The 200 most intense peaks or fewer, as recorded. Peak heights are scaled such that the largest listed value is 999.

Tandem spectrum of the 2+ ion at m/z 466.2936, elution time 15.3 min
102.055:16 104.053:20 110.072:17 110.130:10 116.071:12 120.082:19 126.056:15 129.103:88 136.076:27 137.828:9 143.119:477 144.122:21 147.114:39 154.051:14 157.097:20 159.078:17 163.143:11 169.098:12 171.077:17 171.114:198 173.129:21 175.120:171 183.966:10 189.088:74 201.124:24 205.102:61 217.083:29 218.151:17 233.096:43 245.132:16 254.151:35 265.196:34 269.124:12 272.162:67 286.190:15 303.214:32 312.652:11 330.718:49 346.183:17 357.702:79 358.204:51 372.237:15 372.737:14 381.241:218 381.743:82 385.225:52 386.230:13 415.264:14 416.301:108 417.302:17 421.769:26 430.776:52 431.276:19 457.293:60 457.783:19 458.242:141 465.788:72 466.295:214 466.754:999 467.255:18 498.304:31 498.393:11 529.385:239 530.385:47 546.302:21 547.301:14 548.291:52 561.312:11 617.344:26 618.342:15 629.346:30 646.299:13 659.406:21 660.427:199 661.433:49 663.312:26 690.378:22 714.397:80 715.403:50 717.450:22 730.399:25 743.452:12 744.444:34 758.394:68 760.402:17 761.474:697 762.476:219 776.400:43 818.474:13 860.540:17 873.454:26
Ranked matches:
#1 AVTMLLKR, probability 99%
Modifications: none
Elemental formula: C41H78N12O10S
Calculated mass: 930.5685 Da
Source protein: PBS lyase (C3Y92_05185, A0A4P6HI03)
Residues: 219-226
Observed mass: 930.573 Da
Residues the ladder does not order: none
Peak assignments: {"175.120": "y1+", "303.214": "y2+", "416.301": "y3+", "529.385": "y4+", "265.196": "y4++", "660.427": "y5+", "330.718": "y5++", "761.474": "y6+", "381.241": "y6++", "860.540": "y7+", "430.776": "y7++", "171.114": "b2+", "272.162": "b3+", "286.190": "y2-NH3+", "744.444": "y6-NH3+", "372.237": "y6-H2O++", "421.769": "y7-H2O++", "254.151": "b3-H2O+", "143.119": "a2+", "457.293": "prec-H2O++", "457.783": "prec-NH3++", "466.295": "prec++", "173.129": "internal VT-CO", "201.124": "internal VT", "205.102": "internal TM-CO", "233.096": "internal TM", "245.132": "internal ML", "346.183": "internal TML", "104.053": "imm M", "144.122": "a2+ M+1", "381.743": "y6++ M+1", "417.302": "y3+ M+1", "431.276": "y7++ M+1", "530.385": "y4+ M+1", "661.433": "y5+ M+1", "762.476": "y6+ M+1"}

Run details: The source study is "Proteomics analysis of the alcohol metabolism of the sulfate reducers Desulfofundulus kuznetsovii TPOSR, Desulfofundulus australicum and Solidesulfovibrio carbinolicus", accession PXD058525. Conditions of this sample: material: cells; genotype: wild type; treatment: electron donor: ethanol; dose: 20 mM; medium: sulfate basal medium with cobalt and vitamin B12; time: mid-exponential phase. The digesting enzyme was trypsin. Acquired on Orbitrap Exploris 480 with HCD.